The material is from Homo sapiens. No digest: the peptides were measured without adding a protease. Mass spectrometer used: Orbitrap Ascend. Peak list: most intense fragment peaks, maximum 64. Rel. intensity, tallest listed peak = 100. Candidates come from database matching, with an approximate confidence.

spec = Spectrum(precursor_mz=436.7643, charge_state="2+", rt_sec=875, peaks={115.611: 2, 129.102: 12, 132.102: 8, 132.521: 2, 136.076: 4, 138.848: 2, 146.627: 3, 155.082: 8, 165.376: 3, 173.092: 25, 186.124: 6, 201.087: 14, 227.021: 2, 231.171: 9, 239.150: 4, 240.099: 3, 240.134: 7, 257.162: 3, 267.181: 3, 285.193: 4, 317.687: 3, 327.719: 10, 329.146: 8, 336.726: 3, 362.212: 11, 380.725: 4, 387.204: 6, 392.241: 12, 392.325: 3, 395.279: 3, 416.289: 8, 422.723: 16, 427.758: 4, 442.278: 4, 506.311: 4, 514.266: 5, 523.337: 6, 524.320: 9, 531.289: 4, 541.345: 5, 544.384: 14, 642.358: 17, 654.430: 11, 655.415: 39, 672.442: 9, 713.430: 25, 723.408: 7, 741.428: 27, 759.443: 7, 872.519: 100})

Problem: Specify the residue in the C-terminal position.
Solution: It is leucine or isoleucine (L/I).

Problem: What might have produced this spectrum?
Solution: AEQKGKVL
Estimated confidence: confident
Lower-ranked matches: nothing close

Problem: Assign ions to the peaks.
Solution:
872.519 → precursor
655.415 → y6-17
741.428 → b7
713.430 → a7
173.092 → a2
642.358 → b6
544.384 → y5
201.087 → b2
392.241 → y7-18^2+
362.212 → b7-18^2+
672.442 → y6
231.171 → y2
416.289 → y4
329.146 → b3
132.102 → y1
186.124 → int. KG
514.266 → b5
427.758 → precursor-18^2+
442.278 → int. QKGK
285.193 → int. GKV
336.726 → y6^2+
257.162 → int. QK

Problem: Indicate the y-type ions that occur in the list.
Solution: y1, y2, y4, y5 and y6.

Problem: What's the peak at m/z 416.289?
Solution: m/z 416.289 is assigned as y4, that is, the last 4 residues (GKVL), charge 1+.

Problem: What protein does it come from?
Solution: Biliverdin reductase A (BLVRA, P53004), residues 114 to 121.